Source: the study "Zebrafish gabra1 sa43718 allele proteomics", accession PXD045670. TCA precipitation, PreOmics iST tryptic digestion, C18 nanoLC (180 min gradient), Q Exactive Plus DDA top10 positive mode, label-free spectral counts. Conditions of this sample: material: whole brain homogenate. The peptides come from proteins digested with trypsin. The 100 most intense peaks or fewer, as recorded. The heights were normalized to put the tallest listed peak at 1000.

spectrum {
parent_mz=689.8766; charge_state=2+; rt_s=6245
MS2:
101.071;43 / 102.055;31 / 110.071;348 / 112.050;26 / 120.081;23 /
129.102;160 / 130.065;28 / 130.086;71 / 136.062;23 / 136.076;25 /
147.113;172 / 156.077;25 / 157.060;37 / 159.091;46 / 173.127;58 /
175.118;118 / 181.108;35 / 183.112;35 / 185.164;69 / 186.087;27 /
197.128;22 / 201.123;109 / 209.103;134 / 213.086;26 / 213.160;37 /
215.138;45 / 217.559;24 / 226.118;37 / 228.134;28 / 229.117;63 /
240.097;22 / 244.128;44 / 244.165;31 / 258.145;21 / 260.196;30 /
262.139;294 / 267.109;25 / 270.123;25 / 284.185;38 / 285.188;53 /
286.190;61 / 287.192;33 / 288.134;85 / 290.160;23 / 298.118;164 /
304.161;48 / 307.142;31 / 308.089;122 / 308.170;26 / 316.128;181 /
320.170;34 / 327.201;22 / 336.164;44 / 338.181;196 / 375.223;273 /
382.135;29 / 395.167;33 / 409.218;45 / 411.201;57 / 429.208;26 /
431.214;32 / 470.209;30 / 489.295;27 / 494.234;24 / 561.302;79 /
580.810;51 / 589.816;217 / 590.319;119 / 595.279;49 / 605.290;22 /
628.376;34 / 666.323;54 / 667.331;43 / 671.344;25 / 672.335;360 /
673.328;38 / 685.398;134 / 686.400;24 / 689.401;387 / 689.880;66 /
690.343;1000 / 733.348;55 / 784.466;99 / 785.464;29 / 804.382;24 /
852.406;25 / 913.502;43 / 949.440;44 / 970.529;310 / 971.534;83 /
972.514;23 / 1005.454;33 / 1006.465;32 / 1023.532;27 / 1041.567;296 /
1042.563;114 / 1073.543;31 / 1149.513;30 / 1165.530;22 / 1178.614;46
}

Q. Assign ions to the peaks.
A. 175.118 -> y1 +R | 628.376 -> y6 | 685.398 -> y7 +G | 784.466 -> y8 +V | 913.502 -> y9 +E | 970.529 -> y10 +G | 1041.567 -> y11 +A | 1178.614 -> y12 +H | 589.816 -> y12^2 | 201.123 -> b2 +TV | 338.181 -> b3 +H | 409.218 -> b4 +A | 595.279 -> b6 +GE | 580.810 -> y12-18^2 | 183.112 -> b2-18 | 320.170 -> b3-18 | 173.127 -> a2 | 226.118 -> internal GPA | 258.145 -> internal ASV | 308.170 -> internal VHA | 395.167 -> internal HAGE | 102.055 -> imm. E | 110.071 -> imm. H | 590.319 -> y12^2 M+1 | 686.400 -> y7 M+1 | 785.464 -> y8 M+1 | 971.534 -> y10 M+1 | 1042.563 -> y11 M+1

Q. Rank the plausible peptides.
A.
  TVHAGEVGPASVVR: high, 99%

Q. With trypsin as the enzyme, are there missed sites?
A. Zero missed sites.